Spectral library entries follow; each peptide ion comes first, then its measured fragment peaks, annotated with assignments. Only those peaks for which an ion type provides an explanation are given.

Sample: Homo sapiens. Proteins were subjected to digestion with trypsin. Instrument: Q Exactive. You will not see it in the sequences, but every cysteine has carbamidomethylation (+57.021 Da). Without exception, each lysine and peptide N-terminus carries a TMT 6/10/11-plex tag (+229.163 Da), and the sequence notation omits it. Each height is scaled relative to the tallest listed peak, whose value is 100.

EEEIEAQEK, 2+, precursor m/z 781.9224
230.170 100 whole tag
259.092 3 EE internal
331.217 32 a1
359.212 57 b1
376.275 26 y1
460.259 8 a2
488.254 15 b2
505.318 11 y2
589.302 13 a3
616.350 3 y3-NH3
617.297 35 b3
633.375 7 y3
702.381 6 a4
704.412 13 y4
730.380 17 b4
831.428 4 a5
833.454 8 y5
859.422 27 b5
930.460 11 b6
946.541 5 y6
1058.516 7 b7
1075.576 3 y7
1187.565 7 b8
Chance of being right: 0.99

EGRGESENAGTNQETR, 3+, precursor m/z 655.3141
112.087 21 imm R-NH3
158.092 39 y1-NH3
159.076 10 GT internal
175.119 74 y1
187.071 12 GE internal
199.071 10 ES-H2O internal
217.082 9 ES internal
230.170 27 whole tag
243.109 13 NQ internal
259.140 21 y2-NH3
276.166 100 y2
286.671 12 b3++
359.213 19 b1
379.703 14 b5++
405.209 10 y3
487.740 23 b7++
516.239 9 y4-NH3
533.268 15 y4
544.762 51 b8++
555.308 22 b3-NH3
580.281 14 b9++
608.791 31 b10++
612.330 28 b4-NH3
630.283 12 y5-NH3
647.312 23 y5
650.310 17 b11-H2O++
659.316 15 b11++
659.816 17 b11++ isotope
716.336 22 b12++
716.836 37 b12++ isotope
741.372 45 b5-NH3
748.358 16 y6
780.363 13 b13++
803.362 10 y15++
803.865 13 y15++ isotope
805.378 48 y7
828.406 21 b6-NH3
876.416 29 y8
957.446 15 b7-NH3
990.459 25 y9
Chance of being right: 0.99

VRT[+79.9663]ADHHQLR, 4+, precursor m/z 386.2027
110.071 100 imm H
112.087 4 imm R-NH3
158.092 9 y1-NH3
175.119 22 y1
230.170 8 whole tag
243.173 5 b2++
266.124 4 HQ internal
271.176 2 y2-NH3
275.124 2 HH internal
277.163 9 y4++
284.692 9 b3-H3PO4++
288.203 9 y2
301.243 3 a1
320.210 3 b4-H3PO4++
329.238 3 b1
333.680 2 b3++
377.723 31 b5-H3PO4++
398.250 4 y3-H2O
399.234 4 y3-NH3
416.261 24 y3
426.711 4 b5++
446.252 7 b6-H3PO4++
553.319 12 y4
754.440 3 b5-H3PO4
Chance of being right: 0.99

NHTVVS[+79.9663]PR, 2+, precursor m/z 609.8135
110.071 22 imm H
112.087 21 imm R-NH3
158.092 14 y1-NH3
175.119 64 y1
230.170 62 whole tag
255.145 11 y2-NH3
272.171 37 y2
316.217 9 a1
344.213 28 b1
453.277 11 a2
481.272 21 b2
560.824 100 precursor-H3PO4++
564.309 8 b3-H2O
582.319 17 b3
640.377 11 y6-H3PO4
681.387 12 b4
849.480 10 b6-H3PO4
Chance of being right: 0.99

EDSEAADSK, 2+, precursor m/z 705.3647
230.170 100 whole tag
331.217 11 a1
358.266 3 y1-H2O
359.212 8 b1
376.275 14 y1
446.247 2 a2
463.307 21 y2
474.239 13 b2
561.272 2 b3
578.334 4 y3
649.374 2 y4
662.318 4 a4
690.312 8 b4
720.411 3 y5
761.348 5 b5
832.392 4 b6
849.453 2 y6
936.481 4 y7
947.411 9 b7
Chance of being right: 0.99